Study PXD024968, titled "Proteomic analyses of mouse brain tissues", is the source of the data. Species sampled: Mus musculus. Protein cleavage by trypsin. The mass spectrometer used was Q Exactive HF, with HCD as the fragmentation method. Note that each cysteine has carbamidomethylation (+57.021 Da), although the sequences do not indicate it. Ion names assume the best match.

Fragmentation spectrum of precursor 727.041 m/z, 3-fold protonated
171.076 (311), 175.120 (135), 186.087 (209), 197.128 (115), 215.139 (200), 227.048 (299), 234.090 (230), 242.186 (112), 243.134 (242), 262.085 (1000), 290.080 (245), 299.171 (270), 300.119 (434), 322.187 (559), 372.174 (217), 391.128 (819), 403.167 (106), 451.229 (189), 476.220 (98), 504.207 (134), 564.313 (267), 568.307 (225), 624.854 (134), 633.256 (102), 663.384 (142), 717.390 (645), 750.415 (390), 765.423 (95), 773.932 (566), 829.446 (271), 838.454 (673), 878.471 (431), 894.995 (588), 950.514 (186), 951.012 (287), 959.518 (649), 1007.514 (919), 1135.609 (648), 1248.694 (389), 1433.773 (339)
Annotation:
  175.120 y1
  186.087 int(GQ)
  215.139 int(EI-CO)
  234.090 a2
  242.186 int(LK)
  243.134 int(EI)
  262.085 b2
  290.080 int(CE)
  299.171 int(IGQ)
  322.187 y2
  372.174 int(EIE)
  391.128 b3
  403.167 int(CEI)
  451.229 y3
  476.220 a4
  504.207 b4
  564.313 y4
  568.307 y9++
  624.854 y10++
  633.256 b5
  663.384 y5
  717.390 y12++
  750.415 y6
  765.423 y13-NH3++
  773.932 y13++
  829.446 y14-H2O++
  838.454 y14++
  878.471 y7
  894.995 y15++
  950.514 y16-H2O++
  951.012 y16-NH3++
  959.518 y16++
  1007.514 y8
  1135.609 y9
  1248.694 y10
  1433.773 y12
Likeliest peptide: TCEIEIGQLKEQSVLEFR - 99%
PTMs: only the fixed ones; Elemental formula: C94H155N25O32S; Calculated mass: 2178.0991 Da; Share of listed intensity explained: 92%; Bonds covered: 15 of 17; Protein: Titin (Ttn, A2ASS6); Location: 29306-29323; Protein's organism: Mus musculus; Precursor neutral mass: 2178.101 Da; Residues whose order the peaks leave open: T1-C2, G7-Q8